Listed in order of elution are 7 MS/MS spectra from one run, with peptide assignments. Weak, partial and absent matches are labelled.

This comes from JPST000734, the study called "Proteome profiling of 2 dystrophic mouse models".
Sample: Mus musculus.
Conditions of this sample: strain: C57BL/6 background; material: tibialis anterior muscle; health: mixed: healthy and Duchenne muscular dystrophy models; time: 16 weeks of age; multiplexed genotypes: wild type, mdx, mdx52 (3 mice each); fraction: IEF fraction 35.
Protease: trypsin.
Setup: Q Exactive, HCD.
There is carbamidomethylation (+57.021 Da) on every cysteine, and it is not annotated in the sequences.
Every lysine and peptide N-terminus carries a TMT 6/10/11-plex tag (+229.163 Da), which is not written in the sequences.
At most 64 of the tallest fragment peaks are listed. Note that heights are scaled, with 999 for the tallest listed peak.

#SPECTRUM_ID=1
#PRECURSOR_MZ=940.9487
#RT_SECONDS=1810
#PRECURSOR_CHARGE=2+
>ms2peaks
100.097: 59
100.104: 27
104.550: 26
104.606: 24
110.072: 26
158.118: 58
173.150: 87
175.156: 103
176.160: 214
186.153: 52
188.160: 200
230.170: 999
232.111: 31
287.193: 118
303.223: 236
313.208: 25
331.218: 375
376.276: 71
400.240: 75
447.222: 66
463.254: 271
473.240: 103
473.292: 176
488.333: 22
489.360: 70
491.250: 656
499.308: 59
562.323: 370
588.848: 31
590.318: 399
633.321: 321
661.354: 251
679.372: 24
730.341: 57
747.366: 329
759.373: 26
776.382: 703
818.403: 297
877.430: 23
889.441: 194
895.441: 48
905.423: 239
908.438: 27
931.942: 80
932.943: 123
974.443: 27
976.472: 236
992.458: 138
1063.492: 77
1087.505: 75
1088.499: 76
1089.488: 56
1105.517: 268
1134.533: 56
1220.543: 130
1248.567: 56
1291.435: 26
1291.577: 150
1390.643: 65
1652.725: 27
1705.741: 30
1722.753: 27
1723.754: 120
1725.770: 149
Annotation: 230.17 (tag ion), 776.38 (b5), 491.25 (b2), 590.32 (b3), 331.22 (b1), 562.32 (a3), 747.37 (y4), 633.32 (y3), 818.40 (y5), 463.25 (a2), 1105.52 (y8), 661.35 (b4), 905.42 (b6), 303.22 (a1), 976.47 (y7), 889.44 (y6), 473.29 (y2), 1291.58 (y10), 992.46 (b7), 1220.54 (y9), 473.24 (b2-H2O), 931.94 (parent-H2O^2), 1063.49 (b8), 1088.50 (y8-H2O iso1), 1087.51 (y8-H2O), 376.28 (y1), 1390.64 (y11), 730.34 (y4-NH3), 1248.57 (b10), 1134.53 (b9), 974.44 (b7-H2O), 877.43 (a6)
Possible peptides:
#1 TCVADESAANCD[-18.0106]K [0.90]
PTMs: dehydration on D12; Calculated mass: 1879.8810 Da; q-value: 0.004; Protein: Albumin (Alb, P07724)

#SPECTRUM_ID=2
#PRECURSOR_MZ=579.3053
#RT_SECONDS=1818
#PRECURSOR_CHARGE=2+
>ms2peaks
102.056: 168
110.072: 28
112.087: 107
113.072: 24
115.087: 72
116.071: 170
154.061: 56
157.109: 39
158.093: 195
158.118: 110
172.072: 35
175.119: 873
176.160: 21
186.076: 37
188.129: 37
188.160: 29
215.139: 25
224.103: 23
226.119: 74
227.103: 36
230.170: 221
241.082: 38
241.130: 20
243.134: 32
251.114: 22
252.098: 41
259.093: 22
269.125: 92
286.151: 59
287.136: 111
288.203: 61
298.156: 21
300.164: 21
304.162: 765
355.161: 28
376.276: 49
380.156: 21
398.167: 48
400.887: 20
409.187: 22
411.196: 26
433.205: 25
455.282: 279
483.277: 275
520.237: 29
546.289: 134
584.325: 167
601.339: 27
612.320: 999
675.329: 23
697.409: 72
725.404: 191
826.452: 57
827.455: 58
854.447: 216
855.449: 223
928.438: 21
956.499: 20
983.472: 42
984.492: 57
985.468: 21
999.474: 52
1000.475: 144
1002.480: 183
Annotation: 612.32 (b4), 175.12 (y1), 304.16 (y2), 455.28 (a3), 483.28 (b3), 855.45 (b6 iso1), 230.17 (tag ion), 854.45 (b6), 158.09 (y1-NH3), 725.40 (b5), 102.06 (immonium E), 584.33 (a4), 546.29 (y4), 287.14 (y2-NH3), 112.09 (immonium R-NH3), 697.41 (a5), 286.15 (y2-H2O), 827.46 (a6 iso1), 826.45 (a6), 157.11 (y1-H2O), 241.08 (internal EE-H2O), 243.13 (internal EI), 215.14 (internal EI-CO), 433.21 (y3), 675.33 (y5), 259.09 (internal EE)
Possible peptides:
#1 D[-18.0106]GVEIEER [0.85]
PTMs: dehydration on D1; Calculated mass: 1156.5927 Da; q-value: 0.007; Protein: Titin (Ttn, A2ASS6)

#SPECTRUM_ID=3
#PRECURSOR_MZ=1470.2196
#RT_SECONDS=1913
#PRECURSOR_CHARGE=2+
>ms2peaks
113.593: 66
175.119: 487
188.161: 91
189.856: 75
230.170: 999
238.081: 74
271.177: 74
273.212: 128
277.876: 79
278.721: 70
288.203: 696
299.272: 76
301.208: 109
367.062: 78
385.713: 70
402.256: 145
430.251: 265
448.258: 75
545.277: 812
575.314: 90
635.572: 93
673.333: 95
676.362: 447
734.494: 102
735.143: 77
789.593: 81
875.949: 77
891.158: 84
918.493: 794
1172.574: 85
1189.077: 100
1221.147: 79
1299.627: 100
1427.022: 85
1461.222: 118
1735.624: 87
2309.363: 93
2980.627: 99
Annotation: 230.17 (tag ion), 545.28 (b3), 918.49 (y8), 288.20 (y2), 175.12 (y1), 676.36 (y6), 430.25 (b2), 402.26 (a2), 273.21 (a1), 301.21 (b1), 1189.08 (y18-NH3^2), 1299.63 (y11), 673.33 (b4), 575.31 (y5), 271.18 (y2-NH3)
Possible peptides:
#1 AEDQGQYTCKHEDLETSAELR selected as M+1 [0.99]
PTMs: only the fixed ones; Calculated mass: 2937.4180 Da; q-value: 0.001; Protein: Titin (Ttn, A2ASS6)

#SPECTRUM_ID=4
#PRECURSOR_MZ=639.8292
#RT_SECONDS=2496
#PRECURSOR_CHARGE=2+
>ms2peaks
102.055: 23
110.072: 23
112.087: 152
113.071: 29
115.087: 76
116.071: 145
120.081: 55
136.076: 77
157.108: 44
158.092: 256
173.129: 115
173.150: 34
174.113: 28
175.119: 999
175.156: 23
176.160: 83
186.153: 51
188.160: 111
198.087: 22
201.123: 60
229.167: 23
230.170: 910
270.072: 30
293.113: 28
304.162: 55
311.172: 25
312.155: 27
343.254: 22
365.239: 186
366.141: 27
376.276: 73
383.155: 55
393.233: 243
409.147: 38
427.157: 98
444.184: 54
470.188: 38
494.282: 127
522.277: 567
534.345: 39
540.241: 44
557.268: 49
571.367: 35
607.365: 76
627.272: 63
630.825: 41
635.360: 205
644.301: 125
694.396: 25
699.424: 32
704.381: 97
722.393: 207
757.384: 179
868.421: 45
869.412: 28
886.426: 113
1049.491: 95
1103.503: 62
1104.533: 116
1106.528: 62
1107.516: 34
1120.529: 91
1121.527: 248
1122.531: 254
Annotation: 175.12 (y1), 230.17 (tag ion), 522.28 (b2), 158.09 (y1-NH3), 393.23 (b1), 722.39 (b4), 635.36 (b3), 365.24 (a1), 757.38 (y7), 112.09 (immonium R-NH3), 494.28 (a2), 644.30 (y6), 1104.53 (b8), 173.13 (internal IS-CO), 886.43 (y8), 427.16 (y4-NH3), 704.38 (b4-H2O), 136.08 (immonium Y), 607.37 (a3), 627.27 (y6-NH3), 201.12 (internal IS), 383.16 (internal ID[-18.0106]GD), 444.18 (y4), 557.27 (y5), 868.42 (y8-H2O), 157.11 (y1-H2O), 540.24 (y5-NH3), 630.83 (parent-H2O^2), 270.07 (internal D[-18.0106]GD), 694.40 (a4), 102.06 (immonium E)
Possible peptides:
#1 YEISID[-18.0106]GDR [0.45]
#2 YEISIDGD[-18.0106]R [0.45]
Localization is not certain.
Protein: Titin (Ttn, A2ASS6)

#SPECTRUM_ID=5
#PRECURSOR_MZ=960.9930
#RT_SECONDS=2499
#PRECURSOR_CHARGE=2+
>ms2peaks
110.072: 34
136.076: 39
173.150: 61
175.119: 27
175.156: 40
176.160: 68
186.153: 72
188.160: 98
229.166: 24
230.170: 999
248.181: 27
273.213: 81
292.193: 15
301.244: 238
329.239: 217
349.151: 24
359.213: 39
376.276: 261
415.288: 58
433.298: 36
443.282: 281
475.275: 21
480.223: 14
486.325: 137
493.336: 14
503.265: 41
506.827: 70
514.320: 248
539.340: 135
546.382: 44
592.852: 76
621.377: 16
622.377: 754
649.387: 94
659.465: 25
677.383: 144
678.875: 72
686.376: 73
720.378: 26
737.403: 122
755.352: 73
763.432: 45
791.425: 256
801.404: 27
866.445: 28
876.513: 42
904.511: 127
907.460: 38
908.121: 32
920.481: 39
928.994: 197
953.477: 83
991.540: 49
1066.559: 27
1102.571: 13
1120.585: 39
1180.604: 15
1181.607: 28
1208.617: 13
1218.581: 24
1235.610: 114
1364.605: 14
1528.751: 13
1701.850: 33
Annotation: 230.17 (tag ion), 622.38 (y3-CH4SO), 443.28 (b2), 376.28 (y1), 791.43 (b5), 514.32 (b3), 301.24 (a1), 329.24 (b1), 928.99 (parent-CH4SO^2), 677.38 (b4), 486.33 (a3), 539.34 (y2), 904.51 (b6), 737.40 (y4-CH4SO), 1235.61 (b9), 649.39 (a4), 953.48 (y6-CH4SO), 686.38 (y3), 415.29 (a2), 991.54 (b7), 763.43 (a5), 876.51 (a6), 1120.59 (b8), 136.08 (immonium Y), 866.45 (y5-CH4SO), 1066.56 (y7-CH4SO), 801.40 (y4), 349.15 (internal NAY), 1218.58 (b9-NH3), 1180.60 (y8-CH4SO), 1528.75 (y11-CH4SO), 1102.57 (b8-H2O)
Possible peptides:
#1 VNAYNISEN[+0.9840]M[+15.9949]YK [0.99]
PTMs: deamidation on N9 and oxidation on M10; Calculated mass: 1919.9705 Da; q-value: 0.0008; Protein: Nebulin (Neb, A0A571BF58)

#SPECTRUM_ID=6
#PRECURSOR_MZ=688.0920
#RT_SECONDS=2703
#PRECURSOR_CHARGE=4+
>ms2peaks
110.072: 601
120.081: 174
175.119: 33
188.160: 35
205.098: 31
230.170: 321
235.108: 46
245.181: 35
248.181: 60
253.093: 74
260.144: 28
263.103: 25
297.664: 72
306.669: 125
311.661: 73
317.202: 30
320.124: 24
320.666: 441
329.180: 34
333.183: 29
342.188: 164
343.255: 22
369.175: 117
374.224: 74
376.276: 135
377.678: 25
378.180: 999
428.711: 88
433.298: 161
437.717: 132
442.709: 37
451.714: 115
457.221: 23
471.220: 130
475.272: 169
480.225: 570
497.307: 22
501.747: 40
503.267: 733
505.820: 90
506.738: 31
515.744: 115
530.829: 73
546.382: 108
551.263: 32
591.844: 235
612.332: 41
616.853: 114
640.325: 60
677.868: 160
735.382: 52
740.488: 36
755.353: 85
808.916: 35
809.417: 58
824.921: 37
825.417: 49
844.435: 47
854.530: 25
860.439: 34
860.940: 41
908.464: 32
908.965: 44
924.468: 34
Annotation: 378.18 (b5^2), 503.27 (b3), 110.07 (immonium H), 480.23 (b7^2), 320.67 (b4^2), 230.17 (tag ion), 120.08 (immonium F), 475.27 (a3), 433.30 (y2), 376.28 (y1), 471.22 (b7-H2O^2), 369.18 (b5-H2O^2), 451.71 (b6^2), 515.74 (b8^2), 616.85 (y9^2), 546.38 (y3), 755.35 (b5), 253.09 (internal HD), 374.22 (b2), 530.83 (y7^2), 311.66 (b4-H2O^2), 640.33 (b4), 825.42 (y13^2 iso1), 235.11 (internal DF-CO), 612.33 (a4), 860.94 (y14^2 iso1), 824.92 (y13^2), 442.71 (b6-H2O^2), 860.44 (y14^2), 924.47 (y16^2), 551.26 (b9^2), 205.10 (internal FG), 506.74 (b8-H2O^2), 317.20 (b1), 263.10 (internal DF), 320.12 (internal DFG)
Possible peptides:
#1 SGEHDFGAAFDGD[-18.0106]GDRNMILGK [0.45]
#2 SGEHDFGAAFD[-18.0106]GDGDRNMILGK [0.40]
Localization is not certain.
Protein: Phosphoglucomutase-1 (Pgm1, Q9D0F9)

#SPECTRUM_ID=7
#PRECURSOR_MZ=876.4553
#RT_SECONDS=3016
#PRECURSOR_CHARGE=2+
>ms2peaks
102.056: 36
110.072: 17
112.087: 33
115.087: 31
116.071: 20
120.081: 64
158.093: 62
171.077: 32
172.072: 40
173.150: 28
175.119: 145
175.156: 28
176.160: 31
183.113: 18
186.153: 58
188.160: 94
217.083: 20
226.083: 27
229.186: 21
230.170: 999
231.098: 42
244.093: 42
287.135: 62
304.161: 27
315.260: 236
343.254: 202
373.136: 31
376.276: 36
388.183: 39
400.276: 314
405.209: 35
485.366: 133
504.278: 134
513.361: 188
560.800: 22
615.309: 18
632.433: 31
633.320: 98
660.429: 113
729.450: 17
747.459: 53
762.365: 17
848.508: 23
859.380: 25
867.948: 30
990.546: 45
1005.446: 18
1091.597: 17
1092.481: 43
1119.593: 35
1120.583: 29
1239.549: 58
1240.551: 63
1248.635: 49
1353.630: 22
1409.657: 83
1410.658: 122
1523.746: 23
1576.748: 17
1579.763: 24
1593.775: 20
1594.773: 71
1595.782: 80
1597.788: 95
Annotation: none made
Possible peptides: unknown